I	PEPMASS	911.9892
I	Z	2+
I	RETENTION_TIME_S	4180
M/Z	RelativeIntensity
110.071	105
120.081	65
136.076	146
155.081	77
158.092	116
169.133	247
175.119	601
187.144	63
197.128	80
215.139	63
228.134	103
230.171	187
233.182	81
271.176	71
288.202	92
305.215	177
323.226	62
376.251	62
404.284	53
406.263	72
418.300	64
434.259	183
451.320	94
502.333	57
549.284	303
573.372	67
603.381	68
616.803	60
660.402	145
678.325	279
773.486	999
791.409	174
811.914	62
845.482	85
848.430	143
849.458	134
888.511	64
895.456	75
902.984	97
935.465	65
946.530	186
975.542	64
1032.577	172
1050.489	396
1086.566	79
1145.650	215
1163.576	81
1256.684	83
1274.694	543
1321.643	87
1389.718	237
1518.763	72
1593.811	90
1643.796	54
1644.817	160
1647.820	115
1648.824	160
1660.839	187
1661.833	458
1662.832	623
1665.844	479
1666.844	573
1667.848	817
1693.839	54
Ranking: {"(tmtpro)-EDELGSDISALTLR": 0.99}
Modifications: a TMTpro tag on the N-terminus | Monoisotopic mass: 1821.9645 Da | Precursor mass error: -0.3 ppm | Matched intensity: 48% | Bond coverage: 12 of 13 | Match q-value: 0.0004 | Protein: A-kinase anchor protein 9 (AKAP9, Q99996) | Protein positions: 2594-2607 | Organism: Homo sapiens | Neutral mass: 1821.964 Da | Stretches of unproven order: L11-T12
Identified fragments:
- 158.092: y1-NH3
- 175.119: y1
- 187.144: int(LT-CO)
- 197.128: int(LT-H2O)
- 215.139: int(LT)
- 271.176: y2-NH3
- 288.202: y2
- 305.215: whole tag
- 406.263: a1
- 434.259: b1
- 502.333: y4
- 549.284: b2
- 573.372: y5
- 660.402: y6
- 678.325: b3
- 773.486: y7
- 791.409: b4
- 848.430: b5
- 888.511: y8
- 902.984: precursor-H2O^2
- 935.465: b6
- 975.542: y9
- 1050.489: b7
- 1145.650: y11
- 1163.576: b8
- 1256.684: y12-H2O
- 1274.694: y12
- 1321.643: b10
- 1389.718: y13

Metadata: Taxon: Homo sapiens. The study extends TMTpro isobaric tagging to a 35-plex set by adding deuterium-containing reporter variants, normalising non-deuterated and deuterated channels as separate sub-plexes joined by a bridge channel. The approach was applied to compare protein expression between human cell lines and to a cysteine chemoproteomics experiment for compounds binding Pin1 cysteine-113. Sample conditions: material: cells. The protein sample was treated with trypsin for digestion. The fragmentation method was HCD.